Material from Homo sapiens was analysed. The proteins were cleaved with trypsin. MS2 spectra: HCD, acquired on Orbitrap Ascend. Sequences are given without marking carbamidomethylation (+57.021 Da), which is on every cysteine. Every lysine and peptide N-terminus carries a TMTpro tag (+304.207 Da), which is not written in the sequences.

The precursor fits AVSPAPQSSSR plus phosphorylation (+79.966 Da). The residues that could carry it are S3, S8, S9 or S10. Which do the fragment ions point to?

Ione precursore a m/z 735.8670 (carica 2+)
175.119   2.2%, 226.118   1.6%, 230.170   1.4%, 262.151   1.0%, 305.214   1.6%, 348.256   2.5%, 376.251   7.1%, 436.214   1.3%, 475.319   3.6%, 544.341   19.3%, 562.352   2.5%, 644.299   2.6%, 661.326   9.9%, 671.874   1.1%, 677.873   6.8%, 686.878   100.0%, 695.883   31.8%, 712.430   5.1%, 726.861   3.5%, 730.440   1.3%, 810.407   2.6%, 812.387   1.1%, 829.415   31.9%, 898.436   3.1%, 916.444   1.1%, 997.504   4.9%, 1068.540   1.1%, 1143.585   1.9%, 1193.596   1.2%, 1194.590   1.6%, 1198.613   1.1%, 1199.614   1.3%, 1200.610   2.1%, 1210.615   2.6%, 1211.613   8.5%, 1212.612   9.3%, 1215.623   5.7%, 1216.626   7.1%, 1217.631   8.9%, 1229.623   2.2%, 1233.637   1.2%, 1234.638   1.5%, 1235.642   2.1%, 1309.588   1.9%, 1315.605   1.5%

y6 at 661.326, b5 at 810.407 and y8 at 829.415 can be explained by S3 but not by S8. The site that agrees with y6 at 661.326, b5 at 810.407 and y8 at 829.415 is S3 and not S9. For y6 at 661.326, b5 at 810.407 and y8 at 829.415, S3 gives a match and placement on S10 gives none. Modification site S3, peptide AVS(+79.97)PAPQSSSR.

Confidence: 99%
Peaks accounted for:
175.119	y1
226.118	internal PQ
262.151	y2
305.214	whole tag
348.256	a1
376.251	b1
436.214	y4
475.319	b2
544.341	b3-H3PO4
644.299	y6-NH3
661.326	y6
686.878	precursor-H3PO4++
712.430	b5-H3PO4
726.861	precursor-H2O++
810.407	b5
812.387	y8-NH3
829.415	y8
898.436	y9-H3PO4
997.504	y10-H3PO4